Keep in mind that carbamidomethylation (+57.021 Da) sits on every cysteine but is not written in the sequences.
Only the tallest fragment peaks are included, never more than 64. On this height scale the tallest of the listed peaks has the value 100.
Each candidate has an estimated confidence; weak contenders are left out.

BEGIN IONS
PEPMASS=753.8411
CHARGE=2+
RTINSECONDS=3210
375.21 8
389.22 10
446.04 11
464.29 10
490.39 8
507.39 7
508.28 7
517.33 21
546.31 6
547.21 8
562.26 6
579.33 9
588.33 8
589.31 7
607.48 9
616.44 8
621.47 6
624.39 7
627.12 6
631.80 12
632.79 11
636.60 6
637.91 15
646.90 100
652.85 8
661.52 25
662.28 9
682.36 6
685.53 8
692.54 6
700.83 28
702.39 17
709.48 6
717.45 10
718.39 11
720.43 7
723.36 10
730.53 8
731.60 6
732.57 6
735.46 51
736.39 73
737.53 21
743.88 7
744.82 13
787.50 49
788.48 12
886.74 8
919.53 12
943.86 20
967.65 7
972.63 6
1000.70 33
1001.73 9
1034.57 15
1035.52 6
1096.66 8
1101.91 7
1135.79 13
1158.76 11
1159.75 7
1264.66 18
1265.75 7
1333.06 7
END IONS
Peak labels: 375.21: y3, 717.45: y7, 919.53: y9, 1034.57: y10, 1264.66: y12, 588.33: b5, 744.82: p-H2O^2+, 1035.52: y10 iso1, 1265.75: y12 iso1
Top hit: IEETDSDGDGILDK (90%)
PTMs: none
Molecular formula: C61H99N15O29
Calculated mass: 1505.6733 Da
Error: -3.8 ppm
Share of listed intensity explained: 11%
Cleavages seen: 5 of 13
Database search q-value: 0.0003
From protein: OmpA domain protein (MXAN_5194, Q1D1X6)
Position in protein: 132-145
Organism: Myxococcus xanthus
Order not shown by the fragments: I1-E2, E3-T4, S6-D7, G8-I11, L12-K14

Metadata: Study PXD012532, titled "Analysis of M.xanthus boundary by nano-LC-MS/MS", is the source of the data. The sample is from Myxococcus xanthus DK 1622. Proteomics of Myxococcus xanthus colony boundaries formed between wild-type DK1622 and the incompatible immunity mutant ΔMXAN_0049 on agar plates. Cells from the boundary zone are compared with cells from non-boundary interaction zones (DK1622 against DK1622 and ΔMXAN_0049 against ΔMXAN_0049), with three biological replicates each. Protein digestion was performed with trypsin. Mass spectrometer: LTQ Orbitrap Velos. Fragmentation method: CID. The fragment scans are low resolution (about ±0.5 m/z).